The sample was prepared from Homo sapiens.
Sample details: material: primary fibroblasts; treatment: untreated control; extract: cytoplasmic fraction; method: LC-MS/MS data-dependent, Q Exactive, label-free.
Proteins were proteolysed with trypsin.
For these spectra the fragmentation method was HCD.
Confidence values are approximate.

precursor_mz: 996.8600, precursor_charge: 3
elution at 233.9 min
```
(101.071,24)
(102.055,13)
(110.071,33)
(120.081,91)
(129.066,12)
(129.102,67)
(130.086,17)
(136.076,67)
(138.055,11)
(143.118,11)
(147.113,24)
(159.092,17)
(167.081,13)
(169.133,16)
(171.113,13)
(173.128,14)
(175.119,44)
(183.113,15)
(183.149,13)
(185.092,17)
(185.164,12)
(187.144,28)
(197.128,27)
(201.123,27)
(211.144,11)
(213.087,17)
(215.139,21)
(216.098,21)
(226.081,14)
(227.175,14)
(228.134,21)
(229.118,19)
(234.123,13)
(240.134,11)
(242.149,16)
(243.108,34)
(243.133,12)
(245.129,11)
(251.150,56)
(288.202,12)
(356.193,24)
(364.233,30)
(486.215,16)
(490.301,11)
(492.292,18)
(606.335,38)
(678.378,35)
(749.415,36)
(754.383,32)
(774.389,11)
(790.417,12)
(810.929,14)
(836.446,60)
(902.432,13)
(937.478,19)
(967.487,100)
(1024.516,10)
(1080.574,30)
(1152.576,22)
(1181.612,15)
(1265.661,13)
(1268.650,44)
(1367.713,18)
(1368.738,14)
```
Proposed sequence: LHIQNPSFSQINQLVSTIMSASTTTLR picked at isotope +1
Chance of being right: 0.90
Other contenders: none close
Residues the ladder does not order: L1-H2, P6-S7, N12-Q13, S22-T23
Peaks accounted for:
m/z 175.119: y1
m/z 288.202: y2
m/z 490.301: y4
m/z 678.378: y6
m/z 749.415: y7
m/z 836.446: y8
m/z 967.487: y9
m/z 1080.574: y10
m/z 1181.612: y11
m/z 1268.650: y12
m/z 1367.713: y13
m/z 251.150: b2
m/z 364.233: b3
m/z 492.292: b4
m/z 606.335: b5
m/z 790.417: b7
m/z 937.478: b8
m/z 1024.516: b9
m/z 1152.576: b10
m/z 1265.661: b11
m/z 754.383: b13^2
m/z 810.929: b14^2
m/z 167.081: internal PS-H2O
m/z 185.092: internal PS
m/z 187.144: internal TI-CO
m/z 197.128: internal TI-H2O
m/z 215.139: internal TI
m/z 216.098: internal SQ
m/z 228.134: internal IN
m/z 242.149: internal IQ
m/z 243.108: internal QN
m/z 245.129: internal IM
m/z 356.193: internal IQN
m/z 101.071: imm. Q
m/z 110.071: imm. H
m/z 120.081: imm. F